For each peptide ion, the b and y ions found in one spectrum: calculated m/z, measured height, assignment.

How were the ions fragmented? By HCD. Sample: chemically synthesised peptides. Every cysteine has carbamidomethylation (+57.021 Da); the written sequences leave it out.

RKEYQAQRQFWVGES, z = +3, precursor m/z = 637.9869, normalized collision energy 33
106.050	227	y1
235.092	49	y2
292.114	73	y3
391.182	34	y4
414.246	40	b3
530.786	118	b8 2+
594.815	152	b9 2+
668.349	631	b10 2+
705.368	29	b5
761.389	999	b11 2+
810.923	411	b12 2+
839.434	761	b13 2+
903.955	298	b14 2+
904.464	256	b7

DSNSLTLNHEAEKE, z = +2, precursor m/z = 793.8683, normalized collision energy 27
148.060	27	y1
203.066	106	b2
276.155	549	y2
317.109	140	b3
404.141	486	b4
405.198	160	y3
476.235	204	y4
485.235	25	y8 2+
517.225	109	b5
535.759	65	y9 2+
592.301	94	y10 2+
605.278	209	y5
618.273	138	b6
635.817	216	y11 2+
656.294	18	b12 2+
692.839	318	y12 2+
720.342	124	b13 2+
731.357	42	b7
736.355	493	y13 2+
742.337	282	y6
845.400	34	b8
856.380	452	y7
969.464	398	y8
982.459	111	b9
1070.511	999	y9
1111.501	163	b10
1182.539	164	b11
1183.595	323	y10
1270.627	135	y11
1311.581	348	b12

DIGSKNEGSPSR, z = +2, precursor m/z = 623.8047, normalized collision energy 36
175.119	97	y1
229.118	210	b2
262.151	23	y2
286.140	157	b3
359.204	183	y3
373.172	45	b4
437.723	170	y8 2+
446.236	84	y4
481.239	121	y9 2+
503.257	499	y5
509.749	428	y10 2+
566.291	286	y11 2+
632.300	415	y6
744.352	27	b7
746.343	999	y7
874.438	262	y8
888.406	16	b9
961.470	142	y9
1018.491	670	y10

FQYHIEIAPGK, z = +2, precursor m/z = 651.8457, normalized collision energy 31
147.113	123	y1
204.134	179	y2
276.134	322	b2
301.187	999	y3
372.224	173	y4
409.695	19	b6 2+
432.751	101	y8 2+
439.198	42	b3
466.237	8	b7 2+
485.308	45	y5
501.756	4	b8 2+
514.282	115	y9 2+
550.282	2	b9 2+
576.257	133	b4
578.311	25	y10 2+
614.351	84	y6
689.341	109	b5
727.435	100	y7
818.383	148	b6
864.494	96	y8
931.467	96	b7
1002.504	151	b8
1027.557	102	y9
1099.557	1	b9
1155.616	3	y10
1156.579	8	b10

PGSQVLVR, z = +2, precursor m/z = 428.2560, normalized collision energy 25
155.081	337	b2
175.119	164	y1
242.114	134	b3
274.187	104	y2
351.219	22	y6 2+
370.172	124	b4
387.271	257	y3
469.241	97	b5
486.340	287	y4
582.325	71	b6
614.398	185	y5
681.393	50	b7
701.430	491	y6
758.452	999	y7

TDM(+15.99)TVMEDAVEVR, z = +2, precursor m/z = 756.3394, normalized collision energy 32
175.119	321	y1
217.082	385	b2
274.187	427	y2
364.117	197	b3
403.230	240	y3
465.165	67	b4
502.298	105	y4
564.233	48	b5
573.336	387	y5
688.362	458	y6
817.405	636	y7
948.445	999	y8
1047.514	328	y9
1148.562	263	y10

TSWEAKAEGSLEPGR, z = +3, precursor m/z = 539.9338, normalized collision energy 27
165.100	39	y3 2+
175.119	9	y1
189.087	212	b2
329.193	346	y3
375.166	8	b3
458.230	178	y9 2+
458.236	178	y4
504.209	15	b4
522.278	76	y10 2+
557.796	256	y11 2+
571.320	75	y5
622.318	331	y12 2+
658.352	41	y6
715.357	999	y13 2+
758.873	171	y14 2+
774.378	17	b7
844.416	98	y8
903.421	13	b8
915.453	123	y9
960.442	13	b9
1043.548	11	y10
1047.474	46	b10
1114.585	17	y11